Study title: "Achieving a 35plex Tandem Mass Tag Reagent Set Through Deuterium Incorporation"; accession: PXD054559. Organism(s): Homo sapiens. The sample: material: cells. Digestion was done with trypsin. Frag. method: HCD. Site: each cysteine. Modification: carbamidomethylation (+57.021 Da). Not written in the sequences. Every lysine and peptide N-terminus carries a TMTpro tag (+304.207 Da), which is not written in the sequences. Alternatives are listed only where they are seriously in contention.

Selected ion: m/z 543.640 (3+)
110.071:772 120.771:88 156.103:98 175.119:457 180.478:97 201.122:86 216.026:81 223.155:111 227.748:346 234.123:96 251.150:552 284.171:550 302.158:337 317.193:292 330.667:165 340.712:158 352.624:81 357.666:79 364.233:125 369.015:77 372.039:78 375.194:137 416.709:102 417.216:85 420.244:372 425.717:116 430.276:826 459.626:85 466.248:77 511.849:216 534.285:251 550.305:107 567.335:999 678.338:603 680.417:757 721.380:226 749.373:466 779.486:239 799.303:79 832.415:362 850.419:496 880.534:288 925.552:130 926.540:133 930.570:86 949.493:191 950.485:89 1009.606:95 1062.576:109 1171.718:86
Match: DNSGATVLHLAAR (near certain)
Formula: C63[13C]7H118N20[15N]2O22
Calculated monoisotopic mass: 1627.8967 Da
Bonds covered: 10 of 12
From protein: Espin (ESPN, B1AK53)
Position in protein: 101-113
Taxon: Homo sapiens
Neutral mass: 1627.898 Da
Peaks accounted for:
y5: 567.34
y4: 430.28
imm(H): 110.07
y6: 680.42
b4: 678.34
internal-LH: 251.15
y5++: 284.17
b6: 850.42
b5: 749.37
y1: 175.12
b1: 420.24
b6-H2O: 832.42
y3: 317.19
y8: 880.53
b2: 534.29
y7: 779.49
a5: 721.38
b7: 949.49
y6++: 340.71
internal-LHL: 364.23
internal-LH-CO: 223.16
b8: 1062.58
y5-NH3: 550.31
internal-TV: 201.12